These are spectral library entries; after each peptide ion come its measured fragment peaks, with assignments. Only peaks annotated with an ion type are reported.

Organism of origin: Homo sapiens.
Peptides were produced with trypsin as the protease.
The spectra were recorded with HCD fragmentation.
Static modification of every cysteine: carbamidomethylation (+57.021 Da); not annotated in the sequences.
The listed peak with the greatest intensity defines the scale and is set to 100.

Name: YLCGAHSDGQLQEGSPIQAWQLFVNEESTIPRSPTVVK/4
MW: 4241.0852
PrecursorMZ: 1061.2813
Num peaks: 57
101.071 20 imm. Q
136.076 32 imm. Y
147.113 10 y1
159.092 13 imm. W
183.150 40 int. PI-CO
211.144 15 int. PI
242.150 20 int. QL
246.182 11 y2
249.160 33 a2
258.109 14 int. QE
277.155 13 b2
315.148 11 int. WQ
339.203 50 int. PIQ
386.182 15 int. QAW
410.240 24 int. PIQA
545.225 20 b10^2+
596.319 10 int. PIQAW
601.767 12 b11^2+
665.796 13 b12^2+
702.309 12 b6
724.379 14 int. PIQAWQ
730.317 13 b13^2+
778.917 24 y14^2+
789.336 9 b7
793.337 10 b15-H2O^2+
802.342 10 b15^2+
828.451 25 y15^2+
880.480 22 y23^3+
883.537 100 y8
901.986 56 y16^2+
904.363 14 b8
958.529 55 y17^2+
996.620 12 y9
1014.048 24 y18-NH3^2+
1022.558 48 y18^2+
1089.443 75 b10
1115.598 62 y19^2+
1151.117 56 y20^2+
1184.698 19 y11
1202.527 58 b11
1206.637 23 y21-NH3^2+
1215.146 41 y21^2+
1271.694 10 y22^2+
1272.191 17 y22^2+ iso1
1311.697 11 y23-NH3^2+
1313.740 13 y12
1320.216 67 y23^2+
1330.584 30 b12
1392.242 23 y25^2+
1442.781 9 y13
1456.758 14 y26^2+
1459.630 20 b13
1556.829 28 y14
1585.672 20 b15-H2O
1603.684 35 b15
1655.900 15 y15
1802.973 13 y16
Conf.: 0.99